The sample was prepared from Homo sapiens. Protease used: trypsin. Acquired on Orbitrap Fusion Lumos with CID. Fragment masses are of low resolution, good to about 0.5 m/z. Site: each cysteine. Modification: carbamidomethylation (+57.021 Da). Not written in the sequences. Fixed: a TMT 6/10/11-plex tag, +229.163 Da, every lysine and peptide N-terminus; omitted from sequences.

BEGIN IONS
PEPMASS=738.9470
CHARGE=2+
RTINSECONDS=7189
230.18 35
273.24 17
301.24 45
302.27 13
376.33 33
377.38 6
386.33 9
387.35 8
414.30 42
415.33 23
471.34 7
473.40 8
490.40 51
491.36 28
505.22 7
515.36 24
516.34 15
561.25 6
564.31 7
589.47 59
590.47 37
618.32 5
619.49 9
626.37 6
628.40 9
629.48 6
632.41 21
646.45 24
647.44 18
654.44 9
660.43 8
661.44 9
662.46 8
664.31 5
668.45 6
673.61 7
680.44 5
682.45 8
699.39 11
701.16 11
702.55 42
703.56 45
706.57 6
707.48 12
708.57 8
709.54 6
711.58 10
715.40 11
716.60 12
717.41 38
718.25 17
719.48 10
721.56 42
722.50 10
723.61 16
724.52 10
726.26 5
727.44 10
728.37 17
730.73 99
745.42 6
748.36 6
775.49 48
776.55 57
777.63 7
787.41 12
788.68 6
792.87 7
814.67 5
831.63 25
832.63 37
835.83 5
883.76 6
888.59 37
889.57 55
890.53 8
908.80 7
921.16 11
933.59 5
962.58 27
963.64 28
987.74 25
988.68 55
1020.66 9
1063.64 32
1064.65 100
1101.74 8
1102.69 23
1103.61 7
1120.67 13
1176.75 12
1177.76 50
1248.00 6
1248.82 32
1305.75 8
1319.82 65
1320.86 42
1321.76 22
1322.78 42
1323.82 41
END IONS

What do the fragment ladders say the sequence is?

Precursor neutral mass is 1475.879 Da (m/z 738.9470, charge state 2+).

Here is the y series, read from the C-terminus and starting from water plus a proton (19.018):
y1 376.33: +357.31 = K(+229.16)
y2 490.40: +114.07 = N
y3 589.47: +99.07 = V
y4 702.55: +113.08 = L/I
y5 831.63: +129.08 = E
y6 962.58: +130.95 = M
y7 1063.64: +101.06 = T
y8 1176.75: +113.11 = L/I
Difference between MH+ and the last y ion: 300.14 = A with the terminal +229.16

The b series goes from the N-terminus, and its starting value is a proton (1.007):
b1 301.24: +300.23 = A with the terminal +229.16
b2 414.30: +113.06 = L/I
b3 515.36: +101.06 = T
b4 646.45: +131.09 = M
b5 775.49: +129.04 = E
b6 888.59: +113.10 = L/I
b7 987.74: +99.15 = V
b8 1101.74: +114.00 = N
What is left from the last b ion to MH+ less water: 357.14 = K(+229.16)

Match: AITMEIVNK, calculated mass 1475.879 Da. Note that the steps do not separate L from I.

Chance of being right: 99%
What each peak is:
  376.33 y1+
  490.40 y2+
  589.47 y3+
  702.55 y4+
  831.63 y5+
  962.58 y6+
  1063.64 y7+
  1176.75 y8+
  301.24 b1+
  414.30 b2+
  515.36 b3+
  646.45 b4+
  775.49 b5+
  888.59 b6+
  987.74 b7+
  1101.74 b8+
  473.40 y2-NH3+
  628.40 b4-H2O+
  273.24 a1+
  386.33 a2+
  377.38 y1+ isotope